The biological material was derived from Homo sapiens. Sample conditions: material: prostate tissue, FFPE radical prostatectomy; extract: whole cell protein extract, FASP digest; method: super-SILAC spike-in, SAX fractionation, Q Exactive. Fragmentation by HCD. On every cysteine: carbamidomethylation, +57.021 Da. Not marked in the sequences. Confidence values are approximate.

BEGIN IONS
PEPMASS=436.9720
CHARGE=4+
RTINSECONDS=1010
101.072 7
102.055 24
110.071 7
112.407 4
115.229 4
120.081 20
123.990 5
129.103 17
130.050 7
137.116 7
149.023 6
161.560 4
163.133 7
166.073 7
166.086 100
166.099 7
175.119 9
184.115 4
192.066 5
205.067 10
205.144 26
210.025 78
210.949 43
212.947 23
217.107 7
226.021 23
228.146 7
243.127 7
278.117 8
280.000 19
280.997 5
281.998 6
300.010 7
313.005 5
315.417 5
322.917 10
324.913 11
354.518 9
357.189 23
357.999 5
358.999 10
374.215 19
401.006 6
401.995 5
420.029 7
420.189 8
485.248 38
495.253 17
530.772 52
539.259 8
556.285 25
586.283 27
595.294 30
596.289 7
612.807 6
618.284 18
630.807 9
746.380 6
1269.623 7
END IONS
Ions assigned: 175.119 y1 +R | 618.284 y5 | 746.380 y6 +K | 495.253 y8 2+ +DK | 530.772 y9 2+ +A | 595.294 y10 2+ +E | 630.807 y11 2+ +A | 228.146 b2 +RA | 357.189 b3 +E | 485.248 b4 +Q | 243.127 b4 2+ | 556.285 b5 +A | 586.283 y10-H2O 2+ | 539.259 b5-NH3 | 101.072 immonium Q | 102.055 immonium E
Proposed peptide: RAEQAEADKKQAEDR
Assignment confidence: firm
Chemical formula: C69H117N25O28
Monoisotopic mass: 1743.8500 Da
Intensity explained: 34%
Cleavages seen: 9 of 14
Source protein: Tropomyosin beta chain (TPM2, P07951)
Protein positions: 21-35
Protein's organism: Homo sapiens